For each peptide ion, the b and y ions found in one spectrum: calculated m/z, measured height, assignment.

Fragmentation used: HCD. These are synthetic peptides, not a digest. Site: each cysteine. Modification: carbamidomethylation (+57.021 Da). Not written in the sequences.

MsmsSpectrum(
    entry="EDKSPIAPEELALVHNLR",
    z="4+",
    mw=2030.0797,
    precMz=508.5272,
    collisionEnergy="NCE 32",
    peaks=[
    (175.119,56,"y1"),
    (270.156,106,"y4++"),
    (279.132,58,"b5++"),
    (288.203,40,"y2"),
    (319.690,49,"y5++"),
    (376.232,29,"y6++"),
    (402.246,193,"y3"),
    (411.751,122,"y7++"),
    (430.910,1000,"y11+++"),
    (454.589,39,"y12+++"),
    (460.204,57,"b4"),
    (468.293,93,"y8++"),
    (532.814,100,"y9++"),
    (539.305,545,"y4"),
    (557.257,61,"b5"),
    (597.336,186,"y10++"),
    (638.373,366,"y5"),
    (645.862,509,"y11++"),
    (670.341,142,"b6"),
    (681.380,181,"y12++"),
    (741.378,123,"b7"),
    (751.457,317,"y6"),
    (822.494,428,"y7"),
    (935.578,151,"y8"),
    (1064.621,148,"y9")
]
)

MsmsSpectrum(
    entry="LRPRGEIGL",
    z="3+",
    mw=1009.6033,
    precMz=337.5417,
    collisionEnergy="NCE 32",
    peaks=[
    (132.102,295,"y1"),
    (189.123,59,"y2"),
    (262.177,56,"b4++"),
    (270.192,55,"b2"),
    (290.688,58,"b5++"),
    (355.209,1000,"b6++"),
    (367.245,7,"b3"),
    (411.751,78,"b7++"),
    (431.250,6,"y4"),
    (440.262,219,"b8++"),
    (580.368,11,"b5"),
    (709.410,24,"b6"),
    (822.494,5,"b7")
]
)

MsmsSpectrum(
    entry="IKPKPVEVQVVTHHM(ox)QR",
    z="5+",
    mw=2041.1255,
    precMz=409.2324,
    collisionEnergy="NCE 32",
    peaks=[
    (175.119,528,"y1"),
    (242.186,411,"b2"),
    (294.140,253,"y4++"),
    (303.178,213,"y2"),
    (362.669,745,"y5++"),
    (396.753,91,"b7++"),
    (413.193,876,"y6++"),
    (446.287,110,"b8++"),
    (450.213,264,"y3"),
    (462.727,674,"y7++"),
    (512.261,214,"y8++"),
    (576.291,72,"y9++"),
    (587.272,1000,"y4"),
    (690.346,69,"y11++"),
    (724.331,183,"y5"),
    (792.498,206,"b7"),
    (825.378,142,"y6"),
    (891.566,103,"b8"),
    (1019.625,59,"b9")
]
)

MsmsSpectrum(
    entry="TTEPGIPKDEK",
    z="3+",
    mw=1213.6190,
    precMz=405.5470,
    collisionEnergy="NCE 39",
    peaks=[
    (147.113,284,"y1"),
    (203.103,442,"b2"),
    (276.155,305,"y2"),
    (308.669,59,"y5++"),
    (332.145,14,"b3"),
    (391.182,430,"y3"),
    (486.219,11,"b5"),
    (519.277,165,"y4"),
    (616.330,1000,"y5"),
    (729.414,42,"y6"),
    (786.436,101,"y7"),
    (883.488,54,"y8")
]
)

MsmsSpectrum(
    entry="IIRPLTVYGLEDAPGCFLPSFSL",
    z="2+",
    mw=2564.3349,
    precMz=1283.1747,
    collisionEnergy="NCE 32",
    peaks=[
    (219.134,159,"y2"),
    (366.202,81,"y3"),
    (383.277,106,"b3"),
    (550.287,1000,"y5"),
    (593.413,50,"b5"),
    (663.371,139,"y6"),
    (685.888,57,"b12++"),
    (721.406,51,"b13++"),
    (793.529,104,"b7"),
    (956.593,106,"b8"),
    (1013.614,69,"b9"),
    (1124.544,127,"y10"),
    (1126.698,139,"b10"),
    (1255.741,99,"b11"),
    (1370.768,903,"b12"),
    (1441.805,449,"b13"),
    (1902.978,49,"b17")
]
)

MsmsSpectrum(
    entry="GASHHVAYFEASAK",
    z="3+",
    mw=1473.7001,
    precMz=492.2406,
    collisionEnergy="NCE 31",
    peaks=[
    (129.066,203,"b2"),
    (147.113,800,"y1"),
    (218.150,199,"y2"),
    (295.146,312,"b6++"),
    (305.182,191,"y3"),
    (330.664,700,"b7++"),
    (376.219,571,"y4"),
    (412.196,309,"b8++"),
    (490.216,787,"b5"),
    (505.262,639,"y5"),
    (550.251,224,"b10++"),
    (561.783,191,"y10++"),
    (589.284,632,"b6"),
    (652.330,1000,"y6"),
    (660.321,602,"b7"),
    (673.828,554,"y12++"),
    (815.393,791,"y7"),
    (823.385,306,"b8"),
    (886.430,595,"y8"),
    (985.499,168,"y9")
]
)

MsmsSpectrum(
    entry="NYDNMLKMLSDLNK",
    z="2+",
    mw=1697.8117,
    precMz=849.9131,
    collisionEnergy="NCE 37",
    peaks=[
    (147.113,666,"y1"),
    (261.156,1000,"y2"),
    (278.114,698,"b2"),
    (374.240,350,"y3"),
    (393.140,535,"b3"),
    (489.267,224,"y4"),
    (507.183,371,"b4"),
    (576.299,496,"y5"),
    (638.224,448,"b5"),
    (689.383,398,"y6"),
    (751.308,149,"b6"),
    (820.423,482,"y7"),
    (948.518,418,"y8"),
    (1010.443,156,"b8"),
    (1061.602,237,"y9"),
    (1325.586,103,"b11")
]
)

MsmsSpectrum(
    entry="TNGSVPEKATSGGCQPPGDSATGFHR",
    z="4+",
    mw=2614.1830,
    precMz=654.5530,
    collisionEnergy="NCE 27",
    peaks=[
    (175.119,45,"y1"),
    (216.098,144,"b2"),
    (273.119,38,"b3"),
    (309.161,11,"y5++"),
    (312.178,20,"y2"),
    (344.680,12,"y6++"),
    (360.151,37,"b4"),
    (381.184,39,"y11+++"),
    (388.196,23,"y7++"),
    (459.220,36,"b5"),
    (477.214,11,"y13+++"),
    (493.251,11,"b10++"),
    (516.268,61,"y4"),
    (522.747,75,"y10++"),
    (571.273,1000,"y11++"),
    (593.789,21,"b13++"),
    (617.315,82,"y5"),
    (635.302,24,"y12++"),
    (685.315,14,"b7"),
    (687.313,16,"y20+++"),
    (688.353,42,"y6"),
    (715.318,16,"y13++"),
    (719.664,380,"y21+++"),
    (737.833,15,"b15++"),
    (743.828,12,"y14++"),
    (752.687,42,"y22+++"),
    (772.339,37,"y15++"),
    (775.385,62,"y7"),
    (800.705,96,"y24+++"),
    (815.855,52,"y16++"),
    (838.719,23,"y25+++"),
    (866.379,34,"y17++"),
    (884.447,14,"b9"),
    (890.411,10,"y8"),
    (947.433,38,"y9"),
    (965.945,20,"y19++"),
    (985.495,13,"b10"),
    (1044.486,185,"y10"),
    (1072.527,10,"b11"),
    (1078.979,26,"b23++"),
    (1078.993,26,"y21++"),
    (1129.548,10,"b12"),
    (1141.538,157,"y11"),
    (1346.600,17,"b14")
]
)

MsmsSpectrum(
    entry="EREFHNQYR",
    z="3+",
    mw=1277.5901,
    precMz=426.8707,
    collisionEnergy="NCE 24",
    peaks=[
    (175.119,108,"y1"),
    (286.151,38,"b2"),
    (290.646,55,"y4++"),
    (338.182,184,"y2"),
    (350.164,494,"b5++"),
    (359.175,175,"y5++"),
    (407.186,373,"b6++"),
    (415.194,602,"b3"),
    (432.709,277,"y6++"),
    (466.241,344,"y3"),
    (471.215,108,"b7++"),
    (497.230,54,"y7++"),
    (552.747,44,"b8++"),
    (562.262,401,"b4"),
    (580.284,1000,"y4"),
    (699.321,145,"b5"),
    (717.343,16,"y5"),
    (813.364,12,"b6")
]
)

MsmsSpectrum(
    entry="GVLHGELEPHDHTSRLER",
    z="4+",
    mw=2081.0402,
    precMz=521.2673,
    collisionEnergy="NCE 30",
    peaks=[
    (157.097,146,"b2"),
    (175.119,129,"y1"),
    (384.195,307,"y9+++"),
    (416.546,1000,"y10+++"),
    (449.746,397,"y7++"),
    (497.255,101,"y12+++"),
    (507.260,406,"y8++"),
    (540.269,121,"y13+++"),
    (559.276,323,"y14+++"),
    (575.789,437,"y9++"),
    (592.788,195,"b11++"),
    (604.963,646,"y15+++"),
    (624.316,989,"y10++"),
    (706.388,150,"b7"),
    (745.379,134,"y12++"),
    (835.431,335,"b8"),
    (838.411,207,"y14++")
]
)

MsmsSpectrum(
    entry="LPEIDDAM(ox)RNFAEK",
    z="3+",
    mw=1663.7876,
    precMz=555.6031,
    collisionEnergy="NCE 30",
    peaks=[
    (147.113,199,"y1"),
    (211.144,139,"b2"),
    (276.155,103,"y2"),
    (340.187,141,"b3"),
    (347.193,61,"y3"),
    (382.706,9,"y6++"),
    (456.224,11,"y7++"),
    (491.742,260,"y8++"),
    (494.261,16,"y4"),
    (549.256,187,"y9++"),
    (606.769,285,"y10++"),
    (608.304,29,"y5"),
    (663.311,808,"y11++"),
    (683.325,33,"b6"),
    (727.833,952,"y12++"),
    (776.359,1000,"y13++"),
    (982.477,19,"y8"),
    (1097.504,13,"y9"),
    (1212.531,37,"y10")
]
)